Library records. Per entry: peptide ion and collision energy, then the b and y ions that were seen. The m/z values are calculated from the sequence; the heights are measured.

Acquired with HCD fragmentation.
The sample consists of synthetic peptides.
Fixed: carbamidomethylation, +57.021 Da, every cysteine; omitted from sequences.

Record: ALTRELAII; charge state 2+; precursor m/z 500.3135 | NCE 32
1) 132.1019=26 (y1)
2) 185.1284=5 (b2)
3) 245.1860=18 (y2)
4) 442.2773=3 (b4)
5) 571.3198=5 (b5)
6) 684.4039=17 (b6)
7) 755.4410=100 (b7)
8) 815.4985=13 (y7)
9) 868.5251=30 (b8)

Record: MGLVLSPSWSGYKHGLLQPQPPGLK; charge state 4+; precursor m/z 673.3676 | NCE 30
1) 147.1128=7 (y1)
2) 189.0692=49 (b2)
3) 302.1533=71 (b3)
4) 317.2183=3 (y3)
5) 368.7213=25 (y7++)
6) 401.2217=16 (b4)
7) 414.2711=10 (y4)
8) 511.3239=100 (y5)
9) 514.3058=2 (b5)
10) 601.3378=2 (b6)
11) 639.3824=2 (y6)
12) 642.8748=7 (y12++)
13) 697.3776=38 (y19+++)
14) 698.3906=10 (b7)
15) 726.3882=20 (y20+++)
16) 727.3822=8 (b20+++)
17) 736.4352=80 (y7)
18) 764.0829=5 (y21+++)
19) 788.4539=2 (y14++)
20) 816.9647=11 (y15++)
21) 860.4807=26 (y16++)
22) 864.4938=3 (y8)
23) 953.5203=15 (y17++)
24) 977.5778=10 (y9)
25) 997.0363=13 (y18++)
26) 1045.5627=41 (y19++)
27) 1089.0787=21 (y20++)
28) 1145.6207=10 (y21++)
29) 1147.6833=9 (y11)
30) 1284.7423=3 (y12)

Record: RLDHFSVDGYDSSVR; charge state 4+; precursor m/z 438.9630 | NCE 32
1) 175.1190=37 (y1)
2) 224.6293=2 (y4++)
3) 261.6428=15 (b4++)
4) 274.1874=26 (y2)
5) 335.1770=26 (b5++)
6) 361.2194=54 (y3)
7) 378.6930=72 (b6++)
8) 385.2194=35 (b3)
9) 428.2272=7 (b7++)
10) 448.2514=100 (y4)
11) 485.7407=44 (b8++)
12) 514.2514=62 (b9++)
13) 522.2783=70 (b4)
14) 563.2784=63 (y5)
15) 653.2966=3 (b11++)
16) 669.3467=17 (b5)
17) 756.3787=16 (b6)
18) 855.4471=3 (b7)
19) 970.4741=2 (b8)
20) 1027.4956=10 (b9)

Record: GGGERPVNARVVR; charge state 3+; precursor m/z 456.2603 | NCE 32
1) 115.0502=14 (b2)
2) 172.0717=5 (b3)
3) 175.1190=25 (y1)
4) 274.1874=6 (y2)
5) 277.6377=4 (b6++)
6) 300.7007=6 (y5++)
7) 301.1143=3 (b4)
8) 327.1719=1 (b7++)
9) 357.7221=3 (y6++)
10) 373.2558=16 (y3)
11) 384.1934=2 (b8++)
12) 407.2563=2 (y7++)
13) 455.7827=100 (y8++)
14) 457.2154=13 (b5)
15) 497.7625=13 (b10++)
16) 547.2967=8 (b11++)
17) 596.8309=14 (b12++)
18) 653.3365=9 (b7)
19) 767.3795=6 (b8)
20) 838.4166=2 (b9)

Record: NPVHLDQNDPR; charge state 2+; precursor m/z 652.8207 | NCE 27
1) 175.1190=2 (y1)
2) 212.1030=3 (b2)
3) 272.1717=100 (y2)
4) 311.1714=6 (b3)
5) 448.2303=7 (b4)
6) 497.7387=5 (y8++)
7) 561.3143=3 (b5)
8) 595.7993=5 (y10++)
9) 629.3002=2 (y5)
10) 676.3413=3 (b6)
11) 744.3271=4 (y6)
12) 857.4112=10 (y7)
13) 994.4701=17 (y8)
14) 1033.4697=53 (b9)
15) 1093.5385=3 (y9)

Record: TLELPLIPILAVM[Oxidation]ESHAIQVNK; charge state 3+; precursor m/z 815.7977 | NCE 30
1) 147.1128=21 (y1)
2) 215.1390=74 (b2)
3) 261.1557=18 (y2)
4) 344.1816=74 (b3)
5) 360.2242=5 (y3)
6) 457.2657=13 (b4)
7) 488.2827=10 (y4)
8) 601.3668=3 (y5)
9) 667.4025=3 (b6)
10) 672.4039=3 (y6)
11) 728.3848=10 (y13++)
12) 809.4628=5 (y7)
13) 833.4532=100 (y15++)
14) 889.9953=18 (y16++)
15) 896.4948=8 (y8)
16) 946.5374=5 (y17++)
17) 995.0637=51 (y18++)
18) 1025.5375=5 (y9)
19) 1051.6057=5 (y19++)
20) 1172.5729=3 (y10)
21) 1271.6412=3 (y11)
22) 1342.6783=10 (y12)
23) 1455.7625=5 (y13)
24) 1665.8993=18 (y15)

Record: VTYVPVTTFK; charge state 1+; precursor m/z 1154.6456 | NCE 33
1) 147.1128=3 (y1)
2) 201.1234=4 (b2)
3) 294.1812=7 (y2)
4) 364.1867=18 (b3)
5) 395.2289=10 (y3)
6) 463.2551=8 (b4)
7) 496.2766=25 (y4)
8) 560.3079=5 (b5)
9) 595.3450=3 (y5)
10) 692.3978=100 (y6)
11) 760.4240=1 (b7)
12) 791.4662=7 (y7)
13) 861.4716=2 (b8)
14) 954.5295=4 (y8)
15) 1055.5771=1 (y9)

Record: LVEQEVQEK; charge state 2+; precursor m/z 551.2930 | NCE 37
1) 147.1128=20 (y1)
2) 213.1598=100 (b2)
3) 276.1554=40 (y2)
4) 342.2024=8 (b3)
5) 380.6954=2 (y6++)
6) 404.2140=68 (y3)
7) 470.2609=2 (b4)
8) 503.2824=64 (y4)
9) 599.3035=2 (b5)
10) 632.3250=41 (y5)
11) 760.3835=25 (y6)
12) 889.4261=78 (y7)
13) 988.4946=17 (y8)

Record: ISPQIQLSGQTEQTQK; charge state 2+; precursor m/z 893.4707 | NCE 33
1) 147.1128=11 (y1)
2) 201.1234=5 (b2)
3) 275.1714=8 (y2)
4) 376.2191=29 (y3)
5) 426.2347=32 (b4)
6) 504.2776=22 (y4)
7) 539.3188=11 (b5)
8) 633.3203=16 (y5)
9) 667.3774=20 (b6)
10) 734.3679=27 (y6)
11) 780.4614=5 (b7)
12) 793.4127=97 (y14++)
13) 836.9286=5 (y15++)
14) 862.4265=8 (y7)
15) 867.4935=2 (b8)
16) 919.4479=52 (y8)
17) 1006.4800=100 (y9)
18) 1119.5641=70 (y10)
19) 1247.6227=60 (y11)
20) 1360.7067=49 (y12)
21) 1488.7653=4 (y13)
22) 1585.8180=4 (y14)

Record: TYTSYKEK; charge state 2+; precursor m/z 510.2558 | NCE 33
1) 147.1128=14 (y1)
2) 265.1183=26 (b2)
3) 276.1554=8 (y2)
4) 327.6765=2 (y5++)
5) 366.1660=3 (b3)
6) 378.2003=4 (y6++)
7) 404.2504=15 (y3)
8) 459.7320=5 (y7++)
9) 567.3137=15 (y4)
10) 654.3457=31 (y5)
11) 755.3934=100 (y6)
12) 873.3989=2 (b7)
13) 918.4567=8 (y7)

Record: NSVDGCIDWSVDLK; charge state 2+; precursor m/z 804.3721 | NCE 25
1) 147.1128=8 (y1)
2) 202.0822=28 (b2)
3) 260.1969=15 (y2)
4) 301.1506=29 (b3)
5) 375.2238=16 (y3)
6) 416.1776=12 (b4)
7) 474.2922=7 (y4)
8) 561.3243=21 (y5)
9) 633.2297=2 (b6)
10) 654.3005=2 (y11++)
11) 703.8347=16 (y12++)
12) 746.3138=2 (b7)
13) 747.4036=16 (y6)
14) 861.3407=5 (b8)
15) 862.4305=37 (y7)
16) 975.5146=25 (y8)
17) 1135.5452=14 (y9)
18) 1192.5667=45 (y10)
19) 1233.5205=2 (b11)
20) 1307.5936=100 (y11)
21) 1348.5474=2 (b12)
22) 1406.6620=17 (y12)